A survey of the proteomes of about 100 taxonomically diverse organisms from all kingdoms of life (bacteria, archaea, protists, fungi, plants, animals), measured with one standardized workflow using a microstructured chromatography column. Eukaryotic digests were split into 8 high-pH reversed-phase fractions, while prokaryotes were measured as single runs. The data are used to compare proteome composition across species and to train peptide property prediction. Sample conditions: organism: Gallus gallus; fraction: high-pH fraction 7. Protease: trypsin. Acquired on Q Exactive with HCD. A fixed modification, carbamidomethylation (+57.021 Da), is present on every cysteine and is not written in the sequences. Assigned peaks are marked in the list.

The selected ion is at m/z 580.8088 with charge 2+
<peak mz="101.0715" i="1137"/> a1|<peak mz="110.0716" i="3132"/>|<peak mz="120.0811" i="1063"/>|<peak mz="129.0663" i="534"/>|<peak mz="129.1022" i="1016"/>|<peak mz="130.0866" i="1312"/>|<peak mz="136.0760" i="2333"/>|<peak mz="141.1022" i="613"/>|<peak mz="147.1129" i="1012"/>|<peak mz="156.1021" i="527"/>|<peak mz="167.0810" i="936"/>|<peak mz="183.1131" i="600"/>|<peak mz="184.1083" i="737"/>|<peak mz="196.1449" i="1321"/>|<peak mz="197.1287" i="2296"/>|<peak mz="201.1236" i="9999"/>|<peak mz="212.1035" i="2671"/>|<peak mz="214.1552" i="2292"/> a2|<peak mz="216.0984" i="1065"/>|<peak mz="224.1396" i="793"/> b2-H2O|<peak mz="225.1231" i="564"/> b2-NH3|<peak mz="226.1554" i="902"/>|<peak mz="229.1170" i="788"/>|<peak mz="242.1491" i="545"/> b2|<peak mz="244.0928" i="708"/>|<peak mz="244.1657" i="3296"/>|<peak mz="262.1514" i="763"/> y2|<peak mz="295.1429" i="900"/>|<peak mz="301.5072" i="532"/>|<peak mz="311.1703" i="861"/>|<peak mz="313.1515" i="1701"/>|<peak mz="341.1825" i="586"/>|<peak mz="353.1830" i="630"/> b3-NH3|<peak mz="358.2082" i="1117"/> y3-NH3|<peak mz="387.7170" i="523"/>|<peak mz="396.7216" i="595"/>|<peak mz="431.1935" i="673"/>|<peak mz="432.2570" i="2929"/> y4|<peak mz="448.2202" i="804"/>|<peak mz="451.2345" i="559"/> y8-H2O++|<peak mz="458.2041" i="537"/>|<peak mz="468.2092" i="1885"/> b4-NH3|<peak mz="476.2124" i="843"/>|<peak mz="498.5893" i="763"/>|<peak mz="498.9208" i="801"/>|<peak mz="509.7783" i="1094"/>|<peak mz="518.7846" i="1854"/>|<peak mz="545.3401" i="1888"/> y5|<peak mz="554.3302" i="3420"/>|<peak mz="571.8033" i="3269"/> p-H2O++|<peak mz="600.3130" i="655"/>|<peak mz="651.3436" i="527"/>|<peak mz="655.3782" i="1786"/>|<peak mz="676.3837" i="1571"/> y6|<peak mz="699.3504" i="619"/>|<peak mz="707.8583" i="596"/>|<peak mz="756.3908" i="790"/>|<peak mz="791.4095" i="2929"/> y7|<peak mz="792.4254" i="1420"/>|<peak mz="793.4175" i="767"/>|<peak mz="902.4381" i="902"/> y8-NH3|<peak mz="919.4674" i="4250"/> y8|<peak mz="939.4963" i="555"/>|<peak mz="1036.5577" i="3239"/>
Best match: QIQDMLGLSR
Confidence in the match: 0.99
Next best: none
Formula: C48H85N15O16S
Calculated mass: 1159.6019 Da
Bond coverage: 6 of 9
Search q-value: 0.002